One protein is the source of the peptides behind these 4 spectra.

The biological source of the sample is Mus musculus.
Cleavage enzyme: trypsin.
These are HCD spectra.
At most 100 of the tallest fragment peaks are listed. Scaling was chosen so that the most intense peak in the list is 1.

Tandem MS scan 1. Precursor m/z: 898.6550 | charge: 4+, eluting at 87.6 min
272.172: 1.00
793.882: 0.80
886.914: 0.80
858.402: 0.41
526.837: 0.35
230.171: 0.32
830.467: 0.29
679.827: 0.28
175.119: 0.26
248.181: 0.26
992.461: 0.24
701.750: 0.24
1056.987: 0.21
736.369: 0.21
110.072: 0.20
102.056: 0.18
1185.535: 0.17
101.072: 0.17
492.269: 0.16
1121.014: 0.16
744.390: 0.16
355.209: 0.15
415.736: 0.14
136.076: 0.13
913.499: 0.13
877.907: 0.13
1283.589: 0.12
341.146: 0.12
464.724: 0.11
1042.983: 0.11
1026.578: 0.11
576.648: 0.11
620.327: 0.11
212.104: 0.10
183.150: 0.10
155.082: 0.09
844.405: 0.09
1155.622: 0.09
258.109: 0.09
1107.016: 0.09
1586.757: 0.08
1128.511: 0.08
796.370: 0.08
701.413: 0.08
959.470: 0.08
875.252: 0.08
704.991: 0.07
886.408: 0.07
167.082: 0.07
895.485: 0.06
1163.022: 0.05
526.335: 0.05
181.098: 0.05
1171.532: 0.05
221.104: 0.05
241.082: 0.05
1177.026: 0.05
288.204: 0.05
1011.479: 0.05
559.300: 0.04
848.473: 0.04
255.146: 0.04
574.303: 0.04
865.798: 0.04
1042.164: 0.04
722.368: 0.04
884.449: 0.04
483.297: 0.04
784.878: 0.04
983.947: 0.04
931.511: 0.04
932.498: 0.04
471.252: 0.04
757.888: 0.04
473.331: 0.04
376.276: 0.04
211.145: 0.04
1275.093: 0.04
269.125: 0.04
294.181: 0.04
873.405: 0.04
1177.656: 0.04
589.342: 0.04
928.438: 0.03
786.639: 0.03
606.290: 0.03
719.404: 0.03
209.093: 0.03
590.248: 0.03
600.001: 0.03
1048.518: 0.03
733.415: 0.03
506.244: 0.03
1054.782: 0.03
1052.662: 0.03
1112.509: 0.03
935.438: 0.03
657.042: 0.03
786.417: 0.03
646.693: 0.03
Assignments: 175.119 is y1, 272.172 is y2, 590.248 is y4, 928.438 is y7, 464.724 is y7^2+, 606.290 is b8^2+, 679.827 is b9^2+, 736.369 is b10^2+, 1586.757 is b11, 793.882 is b11^2+, 858.402 is b12^2+, 886.914 is b13^2+, 935.438 is b14^2+, 992.461 is b15^2+, 1056.987 is b16^2+, 1121.014 is b17^2+, 1185.535 is b18^2+, 255.146 is y2-NH3, 355.209 is y3-H3PO4, 492.269 is y4-H3PO4, 620.327 is y5-H3PO4, 733.415 is y6-H3PO4, 830.467 is y7-H3PO4, 415.736 is y7-H3PO4^2+, 1011.479 is y8-H3PO4, 506.244 is y8-H3PO4^2+, 784.878 is b11-H2O^2+, 877.907 is b13-H2O^2+, 983.947 is b15-NH3^2+, 1112.509 is b17-NH3^2+, 1177.026 is b18-NH3^2+, 1283.589 is b20-H3PO4^2+, 155.082 is internal GP, 183.150 is internal PL-CO, 211.145 is internal PL, 212.104 is internal PN, 258.109 is internal EQ, 269.125 is internal GPN, 341.146 is internal PNE, 101.072 is immonium Q, 102.056 is immonium E, 110.072 is immonium H, 136.076 is immonium Y, 230.171 is whole tag
Candidates:
1. [TMT6plex]-YSEERESTFLDEGPNEQEIT[Phospho]PLQHT[Phospho]PR, probability 99%

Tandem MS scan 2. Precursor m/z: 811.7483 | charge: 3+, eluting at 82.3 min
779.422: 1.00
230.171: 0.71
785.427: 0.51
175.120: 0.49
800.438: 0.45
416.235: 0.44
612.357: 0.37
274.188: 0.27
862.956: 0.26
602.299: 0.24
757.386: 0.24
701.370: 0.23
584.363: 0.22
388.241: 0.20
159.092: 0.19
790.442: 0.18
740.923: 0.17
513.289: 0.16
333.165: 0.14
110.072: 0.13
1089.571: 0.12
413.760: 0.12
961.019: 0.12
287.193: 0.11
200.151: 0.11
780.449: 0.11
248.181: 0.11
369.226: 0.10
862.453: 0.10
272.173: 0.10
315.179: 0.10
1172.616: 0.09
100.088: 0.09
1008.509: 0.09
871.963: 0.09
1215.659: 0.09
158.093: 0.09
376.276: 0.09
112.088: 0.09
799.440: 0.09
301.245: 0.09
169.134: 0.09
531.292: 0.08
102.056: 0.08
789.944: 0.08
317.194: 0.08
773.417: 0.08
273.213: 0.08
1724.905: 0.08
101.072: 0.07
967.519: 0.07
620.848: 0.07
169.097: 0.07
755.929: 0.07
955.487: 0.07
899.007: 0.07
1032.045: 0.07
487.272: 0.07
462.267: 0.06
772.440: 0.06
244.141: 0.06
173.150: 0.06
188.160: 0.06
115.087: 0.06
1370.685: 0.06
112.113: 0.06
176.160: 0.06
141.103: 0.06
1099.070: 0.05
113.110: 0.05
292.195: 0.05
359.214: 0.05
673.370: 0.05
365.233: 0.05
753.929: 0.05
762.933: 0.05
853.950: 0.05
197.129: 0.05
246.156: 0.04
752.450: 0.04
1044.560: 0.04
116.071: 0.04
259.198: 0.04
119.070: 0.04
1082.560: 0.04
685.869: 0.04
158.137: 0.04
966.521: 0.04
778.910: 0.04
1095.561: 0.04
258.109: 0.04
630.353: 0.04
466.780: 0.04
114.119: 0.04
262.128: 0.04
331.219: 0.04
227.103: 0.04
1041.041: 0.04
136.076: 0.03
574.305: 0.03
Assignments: 175.120 is y1, 274.188 is y2, 531.292 is y4, 757.386 is y6, 287.193 is b1, 416.235 is b2, 513.289 is b3, 612.357 is b4, 780.449 is b6, 966.521 is b7, 1095.561 is b8, 158.093 is y1-NH3, 620.848 is y9-H3PO4^2+, 862.453 is y13-H3PO4^2+, 789.944 is b11-H3PO4^2+, 259.198 is a1, 388.241 is a2, 584.363 is a4, 752.450 is a6, 101.072 is immonium Q, 102.056 is immonium E, 112.088 is immonium R-NH3, 159.092 is immonium W, 230.171 is whole tag
Candidates:
1. [TMT6plex]-GEPVPAWEGK[TMT6plex]S[Phospho]PEQEVR, probability 99%

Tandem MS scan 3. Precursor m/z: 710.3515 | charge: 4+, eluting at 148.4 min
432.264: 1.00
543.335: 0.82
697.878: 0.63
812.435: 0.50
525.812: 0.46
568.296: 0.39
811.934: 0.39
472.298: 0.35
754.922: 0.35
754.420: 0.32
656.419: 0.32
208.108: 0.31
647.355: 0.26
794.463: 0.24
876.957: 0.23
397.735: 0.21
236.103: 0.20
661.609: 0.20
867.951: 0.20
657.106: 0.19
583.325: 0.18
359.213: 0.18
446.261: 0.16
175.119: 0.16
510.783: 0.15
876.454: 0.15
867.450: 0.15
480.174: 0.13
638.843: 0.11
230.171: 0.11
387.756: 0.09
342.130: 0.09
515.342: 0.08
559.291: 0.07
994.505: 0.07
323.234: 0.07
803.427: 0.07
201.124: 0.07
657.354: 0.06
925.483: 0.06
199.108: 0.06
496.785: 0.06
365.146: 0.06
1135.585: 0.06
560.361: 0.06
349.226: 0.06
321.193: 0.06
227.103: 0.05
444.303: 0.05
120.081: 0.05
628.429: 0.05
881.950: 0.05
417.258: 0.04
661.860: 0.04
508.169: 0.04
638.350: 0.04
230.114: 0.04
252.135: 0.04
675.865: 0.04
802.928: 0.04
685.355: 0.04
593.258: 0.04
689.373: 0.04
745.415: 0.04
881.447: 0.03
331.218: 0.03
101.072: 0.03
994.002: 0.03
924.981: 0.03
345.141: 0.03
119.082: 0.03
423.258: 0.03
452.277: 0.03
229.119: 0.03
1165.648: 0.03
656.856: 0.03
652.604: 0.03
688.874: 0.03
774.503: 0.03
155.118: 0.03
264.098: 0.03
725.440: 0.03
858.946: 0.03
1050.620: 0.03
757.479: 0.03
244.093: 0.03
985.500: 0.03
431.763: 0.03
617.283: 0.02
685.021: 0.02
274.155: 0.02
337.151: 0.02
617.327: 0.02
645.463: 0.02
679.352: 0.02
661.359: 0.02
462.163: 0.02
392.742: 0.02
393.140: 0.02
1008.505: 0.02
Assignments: 175.119 is y1, 645.463 is y3, 323.234 is y3^2+, 774.503 is y4, 387.756 is y4^2+, 452.277 is y5^2+, 1050.620 is y6, 525.812 is y6^2+, 1165.648 is y7, 583.325 is y7^2+, 647.355 is y8^2+, 697.878 is y9^2+, 754.420 is y10^2+, 811.934 is y11^2+, 876.454 is y12^2+, 924.981 is y13^2+, 359.213 is b1, 472.298 is b2, 543.335 is b3, 656.419 is b4, 628.429 is y3-NH3, 757.479 is y4-NH3, 638.350 is y8-H2O^2+, 638.843 is y8-NH3^2+, 688.874 is y9-H2O^2+, 745.415 is y10-H2O^2+, 802.928 is y11-H2O^2+, 803.427 is y11-NH3^2+, 867.450 is y12-H2O^2+, 725.440 is b5-H3PO4, 331.218 is a1, 444.303 is a2, 515.342 is a3, 199.108 is internal PE-CO, 201.124 is internal DL-CO, 227.103 is internal PE, 229.119 is internal DL, 230.114 is internal TQ, 244.093 is internal QD, 342.130 is internal PED, 345.141 is internal TQD, 101.072 is immonium Q, 120.081 is immonium F, 230.171 is whole tag, 689.373 is y9-H2O^2+ M+1, 754.922 is y10^2+ M+1, 812.435 is y11^2+ M+1, 867.951 is y12-H2O^2+ M+1, 876.957 is y12^2+ M+1, 925.483 is y13^2+ M+1
Candidates:
1. [TMT6plex]-ELALS[Phospho]S[Phospho]PEDLTQDFEELK[TMT6plex]R, probability 99%

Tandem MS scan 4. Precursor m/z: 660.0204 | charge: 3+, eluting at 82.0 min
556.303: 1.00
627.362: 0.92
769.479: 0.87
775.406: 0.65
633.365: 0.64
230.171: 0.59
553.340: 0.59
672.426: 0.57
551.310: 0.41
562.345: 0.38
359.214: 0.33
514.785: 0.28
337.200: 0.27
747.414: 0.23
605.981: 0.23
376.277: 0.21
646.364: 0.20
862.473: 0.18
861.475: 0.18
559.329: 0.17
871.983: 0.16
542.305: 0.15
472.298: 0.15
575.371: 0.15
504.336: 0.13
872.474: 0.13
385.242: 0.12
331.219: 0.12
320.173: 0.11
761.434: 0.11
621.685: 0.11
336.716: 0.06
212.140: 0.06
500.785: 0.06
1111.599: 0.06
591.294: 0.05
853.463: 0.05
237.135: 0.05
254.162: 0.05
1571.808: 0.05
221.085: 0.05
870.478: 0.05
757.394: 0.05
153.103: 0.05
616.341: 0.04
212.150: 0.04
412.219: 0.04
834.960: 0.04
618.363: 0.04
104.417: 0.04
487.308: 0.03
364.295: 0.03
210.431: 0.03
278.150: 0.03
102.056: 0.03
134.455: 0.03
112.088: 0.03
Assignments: 376.277 is y1, 504.336 is y2, 575.371 is y3, 672.426 is y4, 336.716 is y4^2+, 769.479 is y5, 385.242 is y5^2+, 359.214 is b1, 472.298 is b2, 559.329 is b3, 646.364 is b4, 775.406 is b5, 514.785 is b7^2+, 487.308 is y2-NH3, 553.340 is y8-H3PO4^2+, 761.434 is y12-H3PO4^2+, 757.394 is b5-H2O, 1111.599 is b8-H3PO4, 556.303 is b8-H3PO4^2+, 331.219 is a1, 747.414 is a5, 627.362 is precursor-H3PO4^3+, 254.162 is internal PR, 102.056 is immonium E, 112.088 is immonium R-NH3, 230.171 is whole tag
Candidates:
1. [TMT6plex]-ELSSEPRT[Phospho]PPAQK[TMT6plex], probability 99%

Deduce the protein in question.
Microtubule-associated protein 1A (Map1a, Q9QYR6).